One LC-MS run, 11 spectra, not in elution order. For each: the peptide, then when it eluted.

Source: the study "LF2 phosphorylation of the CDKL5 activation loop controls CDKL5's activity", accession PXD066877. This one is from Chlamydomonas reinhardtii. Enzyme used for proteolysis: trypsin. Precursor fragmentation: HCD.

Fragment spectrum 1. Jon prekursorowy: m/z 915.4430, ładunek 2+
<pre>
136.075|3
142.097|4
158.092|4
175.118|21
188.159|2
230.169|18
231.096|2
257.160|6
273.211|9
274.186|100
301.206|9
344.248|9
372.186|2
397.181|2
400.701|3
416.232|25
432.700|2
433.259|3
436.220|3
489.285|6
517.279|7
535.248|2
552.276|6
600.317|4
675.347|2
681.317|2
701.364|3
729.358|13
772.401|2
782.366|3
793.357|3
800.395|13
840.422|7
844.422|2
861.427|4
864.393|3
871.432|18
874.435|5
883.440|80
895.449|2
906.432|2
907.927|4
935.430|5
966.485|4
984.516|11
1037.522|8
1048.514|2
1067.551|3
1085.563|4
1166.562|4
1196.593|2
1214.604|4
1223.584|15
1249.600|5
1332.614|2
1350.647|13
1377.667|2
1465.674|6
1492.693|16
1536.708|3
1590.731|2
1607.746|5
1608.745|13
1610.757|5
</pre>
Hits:
- [TMT6plex]-ADTM[Oxidation]EAALTEYDVR: 0.99
Peaks accounted for:
immonium Y	136.075
y1-NH3	158.092
y1	175.118
tag ion	230.169
int. TE	231.096
y2-NH3	257.160
a1	273.211
y2	274.186
b1	301.206
y3-NH3	372.186
b2	416.232
a3	489.285
b3	517.279
y4-NH3	535.248
y4	552.276
b4-CH4SO	600.317
y5	681.317
b5-CH4SO	729.358
y6	782.366
b5	793.357
b6-CH4SO	800.395
b6	864.393
b7-CH4SO	871.432
p-CH4SO++	883.440
y7	895.449
p-H2O++	906.432
b7	935.430
y8	966.485
b8-CH4SO	984.516
y9	1037.522
b8	1048.514
b9-CH4SO	1085.563
y10	1166.562
b10-CH4SO	1214.604
y11-CH4SO	1249.600
y12-CH4SO	1350.647
b11-CH4SO	1377.667
y13-CH4SO	1465.674
b12-CH4SO	1492.693
tR = 226.8 min

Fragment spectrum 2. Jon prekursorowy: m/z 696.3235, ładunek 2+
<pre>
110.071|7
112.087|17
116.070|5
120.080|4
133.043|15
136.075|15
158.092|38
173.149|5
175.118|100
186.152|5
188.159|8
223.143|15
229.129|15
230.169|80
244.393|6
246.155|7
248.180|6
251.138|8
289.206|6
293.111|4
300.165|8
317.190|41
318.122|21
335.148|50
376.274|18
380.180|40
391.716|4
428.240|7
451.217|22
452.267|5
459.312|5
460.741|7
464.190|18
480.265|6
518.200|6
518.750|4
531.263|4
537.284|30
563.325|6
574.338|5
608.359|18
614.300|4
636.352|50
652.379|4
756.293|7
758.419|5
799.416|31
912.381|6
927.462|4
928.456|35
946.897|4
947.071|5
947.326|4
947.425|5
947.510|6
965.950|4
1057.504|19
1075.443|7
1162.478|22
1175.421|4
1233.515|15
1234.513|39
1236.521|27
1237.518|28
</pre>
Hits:
- [TMT6plex]-SYGVYEEC[Carbamidomethyl]R: 0.99
Peaks accounted for:
immonium R-NH3	112.087
immonium C(cam)	133.043
immonium Y	136.075
y1-NH3	158.092
y1	175.118
tag ion	230.169
a1	289.206
int. YE	293.111
y2-NH3	318.122
y2	335.148
a2	452.267
y3	464.190
b2	480.265
b3	537.284
a4	608.359
b4	636.352
y5	756.293
b5	799.416
y7	912.381
b6	928.456
b7	1057.504
y8	1075.443
tR = 185.9 min

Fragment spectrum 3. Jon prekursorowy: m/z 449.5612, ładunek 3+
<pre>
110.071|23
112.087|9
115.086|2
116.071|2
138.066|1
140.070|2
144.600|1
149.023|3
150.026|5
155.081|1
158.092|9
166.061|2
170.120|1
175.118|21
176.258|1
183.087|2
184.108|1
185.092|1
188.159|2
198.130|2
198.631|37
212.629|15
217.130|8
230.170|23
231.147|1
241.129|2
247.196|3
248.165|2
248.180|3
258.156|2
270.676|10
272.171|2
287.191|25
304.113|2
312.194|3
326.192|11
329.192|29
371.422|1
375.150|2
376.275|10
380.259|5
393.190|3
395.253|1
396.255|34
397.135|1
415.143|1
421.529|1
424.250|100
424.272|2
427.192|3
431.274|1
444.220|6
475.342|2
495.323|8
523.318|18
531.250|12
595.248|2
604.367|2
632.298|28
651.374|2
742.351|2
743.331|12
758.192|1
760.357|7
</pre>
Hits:
- [TMT6plex]-GHVQTSDAM[Oxidation]R: 0.98
Peaks accounted for:
immonium H	110.071
immonium R-NH3	112.087
y1-NH3	158.092
y1	175.118
b2++	212.629
tag ion	230.170
y2-CH4SO	258.156
b1	287.191
int. TSD	304.113
b4++	326.192
y3-CH4SO	329.192
int. TSDA	375.150
y3	393.190
a2	396.255
b2	424.250
y4-CH4SO	444.220
a3	495.323
b3	523.318
y5-CH4SO	531.250
y5	595.248
y6-CH4SO	632.298
b4	651.374
y7-CH4SO	760.357
tR = 71.9 min

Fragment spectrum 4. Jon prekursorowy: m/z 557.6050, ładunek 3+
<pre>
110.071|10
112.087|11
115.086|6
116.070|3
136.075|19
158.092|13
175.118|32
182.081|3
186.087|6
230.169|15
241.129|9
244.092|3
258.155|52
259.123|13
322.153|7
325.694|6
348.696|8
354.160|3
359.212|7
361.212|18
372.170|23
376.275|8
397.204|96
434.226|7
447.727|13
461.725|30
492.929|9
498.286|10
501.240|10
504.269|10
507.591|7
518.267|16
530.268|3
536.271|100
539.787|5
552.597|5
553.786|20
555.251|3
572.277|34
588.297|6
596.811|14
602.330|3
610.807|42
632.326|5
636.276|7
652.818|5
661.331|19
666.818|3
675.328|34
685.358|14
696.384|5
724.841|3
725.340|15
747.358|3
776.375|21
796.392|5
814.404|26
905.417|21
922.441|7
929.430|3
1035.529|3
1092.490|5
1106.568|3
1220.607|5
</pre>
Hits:
- [TMT6plex]-ERYDEIANEM[Oxidation]R: 0.99
Peaks accounted for:
immonium R-NH3	112.087
immonium Y	136.075
y1-NH3	158.092
y1	175.118
int. AN	186.087
tag ion	230.169
int. NE	244.092
y2-CH4SO	258.155
y2	322.153
b1	359.212
b4++	397.204
b5++	461.725
b2-NH3	498.286
y4-CH4SO	501.240
b6++	518.267
p-CH4SO+++	536.271
b7++	553.786
y5-CH4SO	572.277
b8++	610.807
y5	636.276
b9-NH3++	666.818
b9++	675.328
y6-CH4SO	685.358
b4-NH3	776.375
y7-CH4SO	814.404
b5-NH3	905.417
b5	922.441
y8-CH4SO	929.430
b6	1035.529
y9-CH4SO	1092.490
b7	1106.568
b8	1220.607
tR = 164.8 min

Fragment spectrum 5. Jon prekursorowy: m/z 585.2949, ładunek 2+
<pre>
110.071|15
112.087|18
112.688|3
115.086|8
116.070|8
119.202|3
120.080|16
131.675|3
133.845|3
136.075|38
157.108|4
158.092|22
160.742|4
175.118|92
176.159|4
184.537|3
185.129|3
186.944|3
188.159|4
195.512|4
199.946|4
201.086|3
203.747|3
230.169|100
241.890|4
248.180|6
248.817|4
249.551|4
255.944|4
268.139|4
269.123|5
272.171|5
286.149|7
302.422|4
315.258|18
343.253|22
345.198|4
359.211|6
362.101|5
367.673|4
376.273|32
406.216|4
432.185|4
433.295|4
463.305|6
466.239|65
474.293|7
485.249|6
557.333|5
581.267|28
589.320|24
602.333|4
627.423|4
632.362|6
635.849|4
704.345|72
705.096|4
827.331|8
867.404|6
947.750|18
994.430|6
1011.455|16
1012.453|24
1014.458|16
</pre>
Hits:
- [TMT6plex]-IMDDYQR: 0.99
Peaks accounted for:
immonium R-NH3	112.087
immonium Y	136.075
y1-H2O	157.108
y1-NH3	158.092
y1	175.118
tag ion	230.169
y2-NH3	286.149
a1	315.258
b1	343.253
int. MDD	362.101
y3	466.239
b2	474.293
y4	581.267
b3	589.320
b4	704.345
y6	827.331
b5	867.404
tR = 197.0 min

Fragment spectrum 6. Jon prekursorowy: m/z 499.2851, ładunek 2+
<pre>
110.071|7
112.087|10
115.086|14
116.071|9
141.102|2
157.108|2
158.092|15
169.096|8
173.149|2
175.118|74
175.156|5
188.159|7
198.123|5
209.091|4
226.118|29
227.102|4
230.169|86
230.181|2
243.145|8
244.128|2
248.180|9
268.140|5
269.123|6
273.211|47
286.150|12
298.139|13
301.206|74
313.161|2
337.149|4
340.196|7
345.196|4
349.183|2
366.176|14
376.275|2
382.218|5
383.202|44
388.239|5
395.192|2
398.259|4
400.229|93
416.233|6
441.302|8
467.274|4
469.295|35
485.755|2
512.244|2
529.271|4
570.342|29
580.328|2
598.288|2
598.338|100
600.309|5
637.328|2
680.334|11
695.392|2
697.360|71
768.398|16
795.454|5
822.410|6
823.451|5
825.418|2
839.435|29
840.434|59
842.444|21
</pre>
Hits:
- [TMT6plex]-APAEPQR: 0.99
Peaks accounted for:
immonium R-NH3	112.087
int. PA-CO	141.102
y1-H2O	157.108
y1-NH3	158.092
int. PA	169.096
y1	175.118
int. PQ-CO	198.123
int. EP-H2O	209.091
int. PQ	226.118
int. EP	227.102
tag ion	230.169
a1	273.211
y2-NH3	286.150
int. PAE	298.139
b1	301.206
y6++	349.183
y3-H2O	382.218
y3-NH3	383.202
int. PAEP	395.192
b2	398.259
y3	400.229
a3	441.302
b3	469.295
y4-NH3	512.244
y4	529.271
a4	570.342
b4-H2O	580.328
b4	598.338
y5	600.309
y6-NH3	680.334
b5	695.392
y6	697.360
a6	795.454
b6	823.451
tR = 106.0 min

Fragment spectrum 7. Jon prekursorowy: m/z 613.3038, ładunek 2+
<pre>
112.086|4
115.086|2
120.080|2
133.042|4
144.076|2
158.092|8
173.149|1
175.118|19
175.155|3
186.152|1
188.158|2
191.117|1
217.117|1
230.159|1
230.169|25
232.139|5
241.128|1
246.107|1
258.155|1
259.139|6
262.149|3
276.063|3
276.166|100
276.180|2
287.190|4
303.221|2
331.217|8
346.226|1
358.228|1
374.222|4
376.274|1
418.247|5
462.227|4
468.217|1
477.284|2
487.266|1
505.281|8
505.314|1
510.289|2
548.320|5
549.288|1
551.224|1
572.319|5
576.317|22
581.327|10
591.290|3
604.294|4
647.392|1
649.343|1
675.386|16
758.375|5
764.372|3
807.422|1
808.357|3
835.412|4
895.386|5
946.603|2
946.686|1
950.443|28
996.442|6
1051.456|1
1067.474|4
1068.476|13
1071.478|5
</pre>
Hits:
- [TMT6plex]-TSSAVC[Carbamidomethyl]DTR: 0.99
Peaks accounted for:
immonium R-NH3	112.086
immonium C(cam)	133.042
y1-NH3	158.092
y1	175.118
tag ion	230.169
int. SSA	246.107
y2-H2O	258.155
y2-NH3	259.139
int. C[Carbamidomethyl]D	276.063
y2	276.166
a1	303.221
b1	331.217
b2	418.247
a3	477.284
b3-H2O	487.266
b3	505.281
a4	548.320
y4	551.224
b4	576.317
p-H2O++	604.294
a5	647.392
b5	675.386
a6	807.422
y7	808.357
b6	835.412
y8	895.386
b7	950.443
tR = 107.3 min

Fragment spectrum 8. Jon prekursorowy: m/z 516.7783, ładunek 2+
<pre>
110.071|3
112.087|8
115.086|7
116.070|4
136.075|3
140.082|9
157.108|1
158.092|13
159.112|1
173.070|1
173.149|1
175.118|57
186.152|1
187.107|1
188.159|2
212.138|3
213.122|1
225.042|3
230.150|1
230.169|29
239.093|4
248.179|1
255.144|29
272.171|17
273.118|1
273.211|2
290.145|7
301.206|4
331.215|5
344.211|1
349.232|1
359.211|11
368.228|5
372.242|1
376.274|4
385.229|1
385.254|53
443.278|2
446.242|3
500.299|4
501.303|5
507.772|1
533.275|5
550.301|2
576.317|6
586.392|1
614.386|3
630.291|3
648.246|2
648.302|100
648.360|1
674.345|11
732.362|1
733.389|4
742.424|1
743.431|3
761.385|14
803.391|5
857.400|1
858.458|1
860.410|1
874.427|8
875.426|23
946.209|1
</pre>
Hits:
- [TMT6plex]-ESSDLPR: 0.99
Peaks accounted for:
immonium R-NH3	112.087
y1-H2O	157.108
y1-NH3	158.092
y1	175.118
tag ion	230.169
y2-NH3	255.144
y2	272.171
a1	331.215
b1	359.211
y3-NH3	368.228
y3	385.254
b2	446.242
p-H2O++	507.772
b3	533.275
b4-H2O	630.291
b4	648.302
y6	674.345
a5	733.389
b5	761.385
tR = 133.9 min

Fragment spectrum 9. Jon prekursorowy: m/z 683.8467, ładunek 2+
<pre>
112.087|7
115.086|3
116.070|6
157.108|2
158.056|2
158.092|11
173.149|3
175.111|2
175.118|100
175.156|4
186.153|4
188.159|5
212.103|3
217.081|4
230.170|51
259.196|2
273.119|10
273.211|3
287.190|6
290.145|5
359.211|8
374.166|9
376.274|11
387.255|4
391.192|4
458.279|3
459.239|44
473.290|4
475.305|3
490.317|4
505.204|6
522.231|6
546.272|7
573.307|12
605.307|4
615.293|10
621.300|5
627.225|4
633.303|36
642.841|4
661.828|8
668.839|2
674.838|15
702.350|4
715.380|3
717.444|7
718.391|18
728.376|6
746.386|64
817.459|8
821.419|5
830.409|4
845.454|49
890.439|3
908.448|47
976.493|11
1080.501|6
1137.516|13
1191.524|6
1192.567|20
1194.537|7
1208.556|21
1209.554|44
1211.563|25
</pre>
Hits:
- [TMT6plex]-GGDSSLVMTDR: 0.99
Peaks accounted for:
immonium R-NH3	112.087
y1-H2O	157.108
y1-NH3	158.092
y1	175.118
int. TD	217.081
tag ion	230.170
a1	259.196
y2-NH3	273.119
b1	287.190
y2	290.145
y3-NH3	374.166
y3	391.192
b3	459.239
y4-NH3	505.204
y4	522.231
b4	546.272
a5	605.307
b5-H2O	615.293
y5	621.300
b5	633.303
p-H2O++	674.838
a6	718.391
b6-H2O	728.376
b6	746.386
a7	817.459
y7	821.419
b7	845.454
y8-H2O	890.439
y8	908.448
b8	976.493
y10	1080.501
b10	1192.567
tR = 185.0 min

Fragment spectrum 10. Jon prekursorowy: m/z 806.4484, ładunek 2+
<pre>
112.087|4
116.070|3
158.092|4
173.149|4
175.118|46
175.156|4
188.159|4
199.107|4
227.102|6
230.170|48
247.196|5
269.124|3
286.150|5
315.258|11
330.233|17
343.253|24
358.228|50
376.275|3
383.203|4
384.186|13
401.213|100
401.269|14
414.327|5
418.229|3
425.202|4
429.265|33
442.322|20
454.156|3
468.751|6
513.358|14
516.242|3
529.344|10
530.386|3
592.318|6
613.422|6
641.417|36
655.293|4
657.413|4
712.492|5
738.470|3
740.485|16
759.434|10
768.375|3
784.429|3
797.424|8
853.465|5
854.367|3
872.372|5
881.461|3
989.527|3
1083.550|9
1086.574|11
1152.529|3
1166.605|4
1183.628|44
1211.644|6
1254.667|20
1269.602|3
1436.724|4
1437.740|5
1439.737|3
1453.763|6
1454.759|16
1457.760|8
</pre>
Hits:
- [TMT6plex]-QAPPTETEILQR: 0.99
Peaks accounted for:
immonium R-NH3	112.087
y1-NH3	158.092
y1	175.118
tag ion	230.170
y2-NH3	286.150
a1	330.233
b1	358.228
a2	401.269
int. PPTE	425.202
b2	429.265
y4	529.344
y10++	592.318
int. PPTETE	655.293
y6	759.434
b6	853.465
y8	989.527
b8	1083.550
y9	1086.574
y10-NH3	1166.605
y10	1183.628
y11	1254.667
tR = 218.1 min

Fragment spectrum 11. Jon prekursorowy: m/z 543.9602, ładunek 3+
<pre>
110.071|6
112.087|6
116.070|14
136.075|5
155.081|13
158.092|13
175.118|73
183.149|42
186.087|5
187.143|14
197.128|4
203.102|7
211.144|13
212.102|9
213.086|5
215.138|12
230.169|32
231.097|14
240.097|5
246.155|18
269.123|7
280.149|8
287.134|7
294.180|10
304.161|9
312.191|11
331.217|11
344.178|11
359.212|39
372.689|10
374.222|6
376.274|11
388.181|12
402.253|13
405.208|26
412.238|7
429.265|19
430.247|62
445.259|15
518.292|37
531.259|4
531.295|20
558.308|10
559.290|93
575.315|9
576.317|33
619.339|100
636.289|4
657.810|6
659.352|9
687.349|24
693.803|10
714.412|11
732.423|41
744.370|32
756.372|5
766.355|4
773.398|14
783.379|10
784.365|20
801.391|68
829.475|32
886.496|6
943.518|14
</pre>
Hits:
- [TMT6plex]-EAEQGGPLTITER: 0.99
Peaks accounted for:
immonium R-NH3	112.087
int. GP	155.081
y1-NH3	158.092
y1	175.118
int. PL-CO	183.149
int. QG	186.087
int. LT-CO	187.143
int. LT-H2O	197.128
int. TE-CO	203.102
int. PL	211.144
int. GGP	212.102
int. TE-H2O	213.086
int. LT	215.138
tag ion	230.169
int. TE	231.097
y2-NH3	287.134
int. PLT-H2O	294.180
y2	304.161
int. PLT	312.191
a1	331.217
int. ITE	344.178
b1	359.212
y3-NH3	388.181
a2	402.253
y3	405.208
b2-H2O	412.238
b2	430.247
y4	518.292
a3	531.295
b3	559.290
y5	619.339
a4	659.352
b4	687.349
y6-H2O	714.412
y6	732.423
b5	744.370
a6	773.398
b6-H2O	783.379
b6-NH3	784.365
b6	801.391
y7	829.475
y8	886.496
y9	943.518
tR = 215.4 min